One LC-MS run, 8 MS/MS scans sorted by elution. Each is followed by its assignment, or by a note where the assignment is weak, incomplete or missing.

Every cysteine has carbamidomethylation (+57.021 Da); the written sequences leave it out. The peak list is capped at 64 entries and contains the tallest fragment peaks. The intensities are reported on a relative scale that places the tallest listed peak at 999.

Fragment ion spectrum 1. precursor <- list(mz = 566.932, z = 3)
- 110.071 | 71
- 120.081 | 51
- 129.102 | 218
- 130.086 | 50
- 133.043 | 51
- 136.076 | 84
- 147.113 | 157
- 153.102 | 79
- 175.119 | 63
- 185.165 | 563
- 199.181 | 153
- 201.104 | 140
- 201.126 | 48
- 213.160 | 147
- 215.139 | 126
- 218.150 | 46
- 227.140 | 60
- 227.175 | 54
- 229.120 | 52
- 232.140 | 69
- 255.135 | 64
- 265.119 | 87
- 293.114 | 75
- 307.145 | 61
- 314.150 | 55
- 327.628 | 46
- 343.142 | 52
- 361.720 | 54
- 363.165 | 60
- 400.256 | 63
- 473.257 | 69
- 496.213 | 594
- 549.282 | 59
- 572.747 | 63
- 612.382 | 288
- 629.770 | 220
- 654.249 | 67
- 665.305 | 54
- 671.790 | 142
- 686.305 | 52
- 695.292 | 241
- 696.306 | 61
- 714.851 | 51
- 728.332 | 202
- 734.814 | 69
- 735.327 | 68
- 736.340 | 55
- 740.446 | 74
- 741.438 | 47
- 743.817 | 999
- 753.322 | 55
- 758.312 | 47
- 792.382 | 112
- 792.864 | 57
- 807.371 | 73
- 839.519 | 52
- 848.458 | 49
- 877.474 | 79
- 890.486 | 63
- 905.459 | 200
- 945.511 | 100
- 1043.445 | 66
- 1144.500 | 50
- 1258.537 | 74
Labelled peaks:
147.113	y1 +K
307.145	y2 +C
665.305	y6
736.340	y7 +A
1043.445	y10 +GVE(+21.98)
1144.500	y11 +T
572.747	y11++
1258.537	y12 +N
629.770	y12++
695.292	y13++ +M
743.817	y14++ +P
496.213	y14+++
213.160	b2 +VL
129.102	y1-H2O
130.086	y1-NH3
734.814	y14-H2O++
185.165	a2
343.142	int PMN
133.043	Imm-C(cam)
Candidates:
  VLPMNTGVEAGETACK + a sodium ion in place of a proton (+21.982 Da) (site open), probability 90%
Protein match: Ornithine aminotransferase, mitochondrial (Oat, P29758)
Protein positions: 136-151

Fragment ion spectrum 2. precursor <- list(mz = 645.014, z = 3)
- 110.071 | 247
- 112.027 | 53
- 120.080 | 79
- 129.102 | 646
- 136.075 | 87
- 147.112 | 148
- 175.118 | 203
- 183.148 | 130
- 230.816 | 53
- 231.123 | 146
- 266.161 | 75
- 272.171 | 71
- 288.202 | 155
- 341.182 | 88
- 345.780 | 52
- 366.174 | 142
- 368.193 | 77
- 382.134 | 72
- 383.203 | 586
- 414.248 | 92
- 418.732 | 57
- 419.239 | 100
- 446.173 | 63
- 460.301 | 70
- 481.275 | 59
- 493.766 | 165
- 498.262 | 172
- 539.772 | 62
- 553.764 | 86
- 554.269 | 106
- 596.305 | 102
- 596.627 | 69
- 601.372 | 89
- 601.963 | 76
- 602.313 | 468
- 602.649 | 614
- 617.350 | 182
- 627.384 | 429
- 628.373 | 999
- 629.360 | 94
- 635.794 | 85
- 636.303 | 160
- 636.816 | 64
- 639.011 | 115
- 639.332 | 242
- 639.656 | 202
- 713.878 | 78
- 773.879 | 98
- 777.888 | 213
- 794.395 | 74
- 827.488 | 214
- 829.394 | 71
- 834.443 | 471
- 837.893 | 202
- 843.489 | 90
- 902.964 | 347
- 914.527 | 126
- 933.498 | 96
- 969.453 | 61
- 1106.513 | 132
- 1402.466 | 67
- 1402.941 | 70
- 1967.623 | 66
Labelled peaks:
175.118	y1 +R
288.202	y2 +L
617.350	y5 +VET
827.488	y7 +PI
414.248	y7++
777.888	y13++
834.443	y14++ +L
902.964	y15++ +H
602.313	y15+++
266.161	b2 +KH
969.453	b8
1106.513	b9 +H
553.764	b9++
639.011	prec-H2O+++
639.332	prec-NH3+++
110.071	Imm-H
554.269	b9++ 13C
602.649	y15+++ 13C
Candidates:
  KHLEINPDHPIVETLR with a sodium ion in place of a proton (+21.982 Da); the site is not settled, probability 40%

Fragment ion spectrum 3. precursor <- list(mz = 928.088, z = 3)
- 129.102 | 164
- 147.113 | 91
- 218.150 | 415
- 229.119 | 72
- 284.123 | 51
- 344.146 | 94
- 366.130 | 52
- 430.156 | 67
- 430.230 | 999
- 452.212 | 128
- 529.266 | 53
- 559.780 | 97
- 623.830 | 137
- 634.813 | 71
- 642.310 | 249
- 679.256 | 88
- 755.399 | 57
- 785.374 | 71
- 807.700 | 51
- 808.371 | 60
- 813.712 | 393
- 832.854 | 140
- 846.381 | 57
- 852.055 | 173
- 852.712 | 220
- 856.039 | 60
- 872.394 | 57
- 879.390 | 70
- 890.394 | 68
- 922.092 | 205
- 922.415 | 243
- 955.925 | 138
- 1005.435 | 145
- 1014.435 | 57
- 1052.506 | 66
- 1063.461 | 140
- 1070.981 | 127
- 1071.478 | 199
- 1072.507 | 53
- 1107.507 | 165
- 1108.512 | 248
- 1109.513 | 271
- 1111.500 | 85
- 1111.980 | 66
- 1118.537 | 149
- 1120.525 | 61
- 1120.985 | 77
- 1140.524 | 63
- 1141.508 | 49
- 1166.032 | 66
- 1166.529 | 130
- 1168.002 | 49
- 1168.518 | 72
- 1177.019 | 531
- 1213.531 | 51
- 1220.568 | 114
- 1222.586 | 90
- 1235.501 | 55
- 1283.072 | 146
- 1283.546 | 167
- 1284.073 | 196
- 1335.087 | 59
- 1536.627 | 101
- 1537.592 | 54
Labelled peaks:
147.113	y1 +K
218.150	y2 +A
430.230	y4 +PD
642.310	y6 +PD
755.399	y7 +I
1118.537	y10 +PEH
559.780	y10++
623.830	y11++ +K
785.374	y13++ +WD(+21.98)
955.925	y16++ +PED
813.712	y21+++
852.055	y22+++ +D
1335.087	y23++ +D
890.394	y23+++
229.119	b2 +ID
344.146	b3 +D
872.394	b8
1213.531	b11 +PED
1536.627	b13 +WD(+21.98)
832.854	b14++ +K
1014.435	b17++ +PEH
1070.981	b18++ +I
1177.019	b20++ +PD
1283.072	b22++ +PD
129.102	y1-H2O
1005.435	b17-H2O++
1168.002	b20-H2O++
1168.518	b20-NH3++
922.092	prec-H2O+++
922.415	prec-NH3+++
284.123	int PDA
529.266	int PTDSK
1071.478	b18++ 13C
Candidates:
  IDDPTDSKPEDWDKPEHIPDPDAK plus a sodium ion in place of a proton (+21.982 Da), site not determined, probability 90%
Protein match: Calreticulin (Calr, P14211)
Protein positions: 225-248

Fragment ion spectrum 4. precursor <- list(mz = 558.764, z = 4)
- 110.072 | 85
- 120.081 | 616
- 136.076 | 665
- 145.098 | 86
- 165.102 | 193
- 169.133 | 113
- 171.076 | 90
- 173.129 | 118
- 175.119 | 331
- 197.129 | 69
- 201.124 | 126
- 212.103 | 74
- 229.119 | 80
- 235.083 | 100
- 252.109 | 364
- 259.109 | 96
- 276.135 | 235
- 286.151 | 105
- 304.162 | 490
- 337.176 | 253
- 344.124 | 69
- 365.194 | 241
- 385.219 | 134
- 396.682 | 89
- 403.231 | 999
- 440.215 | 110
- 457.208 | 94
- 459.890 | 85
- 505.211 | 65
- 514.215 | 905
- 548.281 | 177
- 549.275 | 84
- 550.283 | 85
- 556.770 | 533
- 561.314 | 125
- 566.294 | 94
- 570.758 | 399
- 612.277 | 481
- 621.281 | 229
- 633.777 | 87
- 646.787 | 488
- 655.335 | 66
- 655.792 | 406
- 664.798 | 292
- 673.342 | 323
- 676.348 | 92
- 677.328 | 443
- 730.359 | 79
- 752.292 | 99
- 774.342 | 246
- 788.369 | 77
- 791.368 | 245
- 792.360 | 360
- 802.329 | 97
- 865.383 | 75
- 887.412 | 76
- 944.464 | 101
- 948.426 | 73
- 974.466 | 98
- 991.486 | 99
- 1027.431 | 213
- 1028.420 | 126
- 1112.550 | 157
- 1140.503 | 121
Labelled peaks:
175.119	y1 +R
304.162	y2 +E
403.231	y3 +V
566.294	y4 +Y
791.368	y6 +D(-18.01)Q
991.486	y8 +SL
276.135	b2 +FQ
1027.431	b9
514.215	b9++
1140.503	b10 +I
570.758	b10++
621.281	b11++ +T
664.798	b12++ +S
286.151	y2-H2O
385.219	y3-H2O
548.281	y4-H2O
676.348	y5-H2O
677.328	y5-NH3
774.342	y6-NH3
974.466	y8-NH3
259.109	b2-NH3
505.211	b9-H2O++
612.277	b11-H2O++
655.792	b12-H2O++
173.129	int SL-CO
201.124	int SL
229.119	int DI
110.072	Imm-H
120.081	Imm-F
136.076	Imm-Y
Candidates:
  FQSSHHSTDITSLD(-18.01)QYVER, probability 80%
  FQSSHHSTDITSLDQYVE(-18.01)R, probability 5%
Protein match: Endoplasmin (Hsp90b1, P08113)
Protein positions: 512-530

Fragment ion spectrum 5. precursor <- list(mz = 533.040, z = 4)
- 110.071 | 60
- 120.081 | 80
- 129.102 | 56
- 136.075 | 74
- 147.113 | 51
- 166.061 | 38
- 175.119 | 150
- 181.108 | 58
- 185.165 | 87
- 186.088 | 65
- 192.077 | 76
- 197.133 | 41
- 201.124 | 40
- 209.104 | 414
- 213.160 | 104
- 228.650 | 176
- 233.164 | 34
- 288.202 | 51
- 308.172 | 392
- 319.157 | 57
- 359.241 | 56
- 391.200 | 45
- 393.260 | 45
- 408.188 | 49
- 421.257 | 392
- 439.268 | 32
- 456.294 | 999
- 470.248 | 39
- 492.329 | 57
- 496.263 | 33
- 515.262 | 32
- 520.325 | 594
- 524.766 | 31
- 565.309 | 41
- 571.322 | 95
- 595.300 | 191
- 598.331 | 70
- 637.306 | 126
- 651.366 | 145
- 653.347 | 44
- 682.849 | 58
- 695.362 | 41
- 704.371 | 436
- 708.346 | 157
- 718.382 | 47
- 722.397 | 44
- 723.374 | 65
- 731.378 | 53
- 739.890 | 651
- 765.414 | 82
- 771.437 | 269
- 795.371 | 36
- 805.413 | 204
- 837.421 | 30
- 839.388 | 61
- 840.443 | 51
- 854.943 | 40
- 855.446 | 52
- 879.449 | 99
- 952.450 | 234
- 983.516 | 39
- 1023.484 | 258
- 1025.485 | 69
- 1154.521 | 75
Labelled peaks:
175.119	y1 +R
288.202	y2 +L
359.241	y3 +A
456.294	y4 +P
228.650	y4++
571.322	y5 +D
771.437	y7 +SI
704.371	y13++
739.890	y14++ +A
805.413	y15++ +M
854.943	y16++ +V
209.104	b2 +AH
308.172	b3 +V
421.257	b4 +I
520.325	b5 +V
651.366	b6 +M
722.397	b7 +A
723.374	b14++
837.421	b16++ +ID
439.268	y4-NH3
695.362	y13-H2O++
731.378	y14-NH3++
181.108	a2
393.260	a4
492.329	a5
185.165	int VI-CO
201.124	int SI
213.160	int VI
110.071	Imm-H
855.446	y16++ 13C
Candidates:
  AHVIVMAATN(-17.03)RPNSIDPALR, probability 40%
  AHVIVMAATNRPN(-17.03)SIDPALR, probability 35%

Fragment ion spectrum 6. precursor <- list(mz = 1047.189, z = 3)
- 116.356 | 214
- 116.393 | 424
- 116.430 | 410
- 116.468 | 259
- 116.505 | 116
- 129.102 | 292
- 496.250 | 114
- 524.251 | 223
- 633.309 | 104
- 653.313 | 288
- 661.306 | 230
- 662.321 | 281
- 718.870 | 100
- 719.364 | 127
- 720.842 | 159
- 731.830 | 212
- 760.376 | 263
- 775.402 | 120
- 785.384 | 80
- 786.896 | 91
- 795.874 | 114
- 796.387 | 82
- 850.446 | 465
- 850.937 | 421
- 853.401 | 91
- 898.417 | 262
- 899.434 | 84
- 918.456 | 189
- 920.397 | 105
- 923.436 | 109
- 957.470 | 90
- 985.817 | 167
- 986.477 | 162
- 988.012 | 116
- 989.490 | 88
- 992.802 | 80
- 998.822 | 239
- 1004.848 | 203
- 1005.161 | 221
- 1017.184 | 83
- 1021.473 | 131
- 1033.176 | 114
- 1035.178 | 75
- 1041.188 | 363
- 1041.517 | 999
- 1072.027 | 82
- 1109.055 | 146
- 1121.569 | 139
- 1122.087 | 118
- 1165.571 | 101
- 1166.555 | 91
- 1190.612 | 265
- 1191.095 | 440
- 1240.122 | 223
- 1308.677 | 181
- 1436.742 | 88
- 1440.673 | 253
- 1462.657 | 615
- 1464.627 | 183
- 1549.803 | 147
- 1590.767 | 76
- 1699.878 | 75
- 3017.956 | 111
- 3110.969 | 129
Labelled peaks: -
Candidates: unknown

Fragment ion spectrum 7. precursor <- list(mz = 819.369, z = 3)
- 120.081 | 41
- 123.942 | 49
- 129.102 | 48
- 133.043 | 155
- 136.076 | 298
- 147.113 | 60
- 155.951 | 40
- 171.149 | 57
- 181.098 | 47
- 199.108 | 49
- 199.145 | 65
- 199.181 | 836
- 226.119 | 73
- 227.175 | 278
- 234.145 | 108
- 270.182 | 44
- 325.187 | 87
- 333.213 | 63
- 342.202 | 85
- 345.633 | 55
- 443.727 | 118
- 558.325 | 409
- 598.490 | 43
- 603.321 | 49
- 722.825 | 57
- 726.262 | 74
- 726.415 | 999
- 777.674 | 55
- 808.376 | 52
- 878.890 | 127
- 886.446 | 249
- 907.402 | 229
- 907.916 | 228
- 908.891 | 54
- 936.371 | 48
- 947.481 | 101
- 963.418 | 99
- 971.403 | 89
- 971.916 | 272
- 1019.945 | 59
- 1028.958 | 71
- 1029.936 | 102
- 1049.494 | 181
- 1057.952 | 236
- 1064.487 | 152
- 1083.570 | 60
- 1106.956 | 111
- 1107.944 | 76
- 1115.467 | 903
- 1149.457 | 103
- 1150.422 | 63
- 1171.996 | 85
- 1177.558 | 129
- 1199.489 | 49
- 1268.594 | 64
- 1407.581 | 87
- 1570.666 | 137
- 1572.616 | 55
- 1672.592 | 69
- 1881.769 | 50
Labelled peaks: -
Candidates: not identified

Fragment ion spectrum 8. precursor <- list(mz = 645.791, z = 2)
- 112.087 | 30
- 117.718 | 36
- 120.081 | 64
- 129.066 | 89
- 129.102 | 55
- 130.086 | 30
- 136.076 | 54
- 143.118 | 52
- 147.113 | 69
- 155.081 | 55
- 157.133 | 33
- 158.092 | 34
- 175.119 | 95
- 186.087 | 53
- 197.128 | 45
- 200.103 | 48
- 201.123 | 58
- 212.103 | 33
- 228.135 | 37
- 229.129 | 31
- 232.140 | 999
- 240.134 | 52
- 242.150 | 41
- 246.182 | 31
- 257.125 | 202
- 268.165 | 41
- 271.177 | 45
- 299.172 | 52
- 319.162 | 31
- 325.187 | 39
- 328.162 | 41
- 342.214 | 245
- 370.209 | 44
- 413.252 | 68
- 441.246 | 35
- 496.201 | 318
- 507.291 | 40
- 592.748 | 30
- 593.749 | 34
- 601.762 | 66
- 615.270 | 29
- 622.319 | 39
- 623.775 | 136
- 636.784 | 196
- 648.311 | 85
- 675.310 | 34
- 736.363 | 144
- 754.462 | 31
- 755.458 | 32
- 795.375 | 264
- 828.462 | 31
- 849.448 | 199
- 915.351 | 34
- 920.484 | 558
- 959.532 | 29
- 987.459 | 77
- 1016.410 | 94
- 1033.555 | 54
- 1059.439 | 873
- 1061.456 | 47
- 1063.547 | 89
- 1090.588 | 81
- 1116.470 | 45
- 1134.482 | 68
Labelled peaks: -
Candidates: unknown

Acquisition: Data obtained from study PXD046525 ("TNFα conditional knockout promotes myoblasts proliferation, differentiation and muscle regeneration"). Biological source: Mus musculus. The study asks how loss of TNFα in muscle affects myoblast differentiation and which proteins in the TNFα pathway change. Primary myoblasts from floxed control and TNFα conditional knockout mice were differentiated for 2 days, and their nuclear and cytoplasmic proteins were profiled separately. Nuclear/cytoplasmic protein kit extraction, sonication, acetone precipitation, trypsin digestion, DTT/IAA; nanoLC (EASY-nLC 1200, 25 cm C18, 90 min gradient) on Orbitrap Exploris 480 with FAIMS (-45/-65 V), DDA top-25 HCD. The sample: material: primary myoblasts; genotype: floxed control (Tnf flox); time: 2 days differentiation; extract: cytoplasmic protein fraction. Cleaved with trypsin. Spectra from Orbitrap Exploris 480, fragmentation method HCD.